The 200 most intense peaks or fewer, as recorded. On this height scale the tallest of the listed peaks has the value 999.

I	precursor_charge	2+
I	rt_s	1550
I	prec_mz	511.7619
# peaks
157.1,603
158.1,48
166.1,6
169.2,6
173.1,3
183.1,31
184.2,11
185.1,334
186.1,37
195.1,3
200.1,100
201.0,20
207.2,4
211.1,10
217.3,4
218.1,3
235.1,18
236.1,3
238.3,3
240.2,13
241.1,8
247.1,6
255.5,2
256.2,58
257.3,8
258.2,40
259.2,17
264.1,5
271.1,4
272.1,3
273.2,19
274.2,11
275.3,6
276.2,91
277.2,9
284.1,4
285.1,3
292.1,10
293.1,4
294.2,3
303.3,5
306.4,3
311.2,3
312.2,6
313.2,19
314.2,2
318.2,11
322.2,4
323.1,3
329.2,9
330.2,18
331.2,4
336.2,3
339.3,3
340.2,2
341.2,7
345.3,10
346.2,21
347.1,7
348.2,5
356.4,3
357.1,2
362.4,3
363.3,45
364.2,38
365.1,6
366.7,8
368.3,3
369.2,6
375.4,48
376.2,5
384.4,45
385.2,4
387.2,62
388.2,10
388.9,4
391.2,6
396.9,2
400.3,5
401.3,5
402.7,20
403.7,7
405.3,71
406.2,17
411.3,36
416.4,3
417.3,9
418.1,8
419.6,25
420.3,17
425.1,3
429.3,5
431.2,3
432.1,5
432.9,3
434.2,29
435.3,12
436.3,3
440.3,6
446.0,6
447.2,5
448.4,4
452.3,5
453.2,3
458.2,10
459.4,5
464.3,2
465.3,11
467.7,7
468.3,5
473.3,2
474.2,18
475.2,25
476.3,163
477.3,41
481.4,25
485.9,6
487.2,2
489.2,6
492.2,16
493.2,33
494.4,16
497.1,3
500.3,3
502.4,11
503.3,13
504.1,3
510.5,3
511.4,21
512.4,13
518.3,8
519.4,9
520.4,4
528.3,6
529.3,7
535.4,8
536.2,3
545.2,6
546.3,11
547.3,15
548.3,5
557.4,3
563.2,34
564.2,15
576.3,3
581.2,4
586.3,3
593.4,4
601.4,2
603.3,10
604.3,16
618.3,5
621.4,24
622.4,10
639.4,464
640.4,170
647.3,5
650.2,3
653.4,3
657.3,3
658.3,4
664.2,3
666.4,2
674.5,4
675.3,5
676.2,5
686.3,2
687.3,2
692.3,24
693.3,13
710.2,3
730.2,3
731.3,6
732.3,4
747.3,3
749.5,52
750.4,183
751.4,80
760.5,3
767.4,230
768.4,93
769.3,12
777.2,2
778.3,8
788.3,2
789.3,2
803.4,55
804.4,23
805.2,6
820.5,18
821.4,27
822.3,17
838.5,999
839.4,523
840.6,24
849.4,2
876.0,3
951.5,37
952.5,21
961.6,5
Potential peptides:
1) ALAQYAEEK [99%]
Mods: none
Calculated mass: 1021.5080 Da
Explained intensity: 72%
Bond coverage: 7 of 8
Peak annotations: 157.1 a2; 185.1 b2; 256.2 b3; 258.2 y2-H2O; 276.2 y2; 387.2 y3-H2O; 388.2 y3-H2O 13C; 405.3 y3; 406.2 y3 13C; 476.3 y4; 477.3 y4 13C; 621.4 y5-H2O; 622.4 y5-H2O 13C; 639.4 y5; 640.4 y5 13C; 749.5 y6-H2O; 750.4 y6-NH3; 751.4 y6-NH3 13C; 767.4 y6; 768.4 y6 13C; 821.4 y7-NH3; 822.3 y7-NH3 13C; 838.5 y7; 839.4 y7 13C; 951.5 y8; 952.5 y8 13C

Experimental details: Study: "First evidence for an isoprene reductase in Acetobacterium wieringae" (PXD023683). Conditions of this sample: organism: enrichment culture (Acetobacterium wieringae and Comamonas sp.); material: cells; medium: H2/bicarbonate minimal medium; treatment: isoprene; time: 10 days. The enzyme used for digestion was trypsin. The measurements used Orbitrap Fusion Lumos as the mass spectrometer and HCD for fragmentation. Low-resolution MS/MS; allow 0.5 m/z on fragment masses.